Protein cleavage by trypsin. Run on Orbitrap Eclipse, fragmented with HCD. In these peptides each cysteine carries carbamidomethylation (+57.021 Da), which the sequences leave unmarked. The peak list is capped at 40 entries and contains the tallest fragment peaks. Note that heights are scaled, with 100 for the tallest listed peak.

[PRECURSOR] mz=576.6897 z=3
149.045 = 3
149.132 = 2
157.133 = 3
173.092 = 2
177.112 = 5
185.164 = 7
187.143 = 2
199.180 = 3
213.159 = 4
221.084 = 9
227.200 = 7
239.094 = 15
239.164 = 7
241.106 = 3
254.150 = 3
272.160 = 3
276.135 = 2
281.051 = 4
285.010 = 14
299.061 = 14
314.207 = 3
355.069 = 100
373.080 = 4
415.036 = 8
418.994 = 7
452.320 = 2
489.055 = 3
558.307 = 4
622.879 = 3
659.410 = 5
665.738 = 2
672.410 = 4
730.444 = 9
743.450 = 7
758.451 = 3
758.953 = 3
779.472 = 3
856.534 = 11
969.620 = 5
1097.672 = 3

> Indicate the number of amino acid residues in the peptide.
The peptide is 16 residues long.

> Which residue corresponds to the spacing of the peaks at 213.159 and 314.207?
Observed difference: 101.048. Matching residue: threonine (T). Residue mass: 101.048.

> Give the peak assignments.
185.16 (a2); 213.16 (b2); 314.21 (b3); 622.88 (y11^2+); 672.41 (y6); 743.45 (y7); 758.45 (y14^2+); 758.95 (y14^2+ M+1); 856.53 (y8); 969.62 (y9); 1097.67 (y10)

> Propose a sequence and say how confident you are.
LVTAVFQILAAQLKGR (99%)

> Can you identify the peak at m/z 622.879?
m/z 622.879 is y11^2+: the last 11 residues (FQILAAQLKGR), charge 2+.

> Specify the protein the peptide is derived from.
Myb-binding protein 1A (Mybbp1A, Q9W5E4), residues 200 to 215 (not unique: other genes encoding it, 1).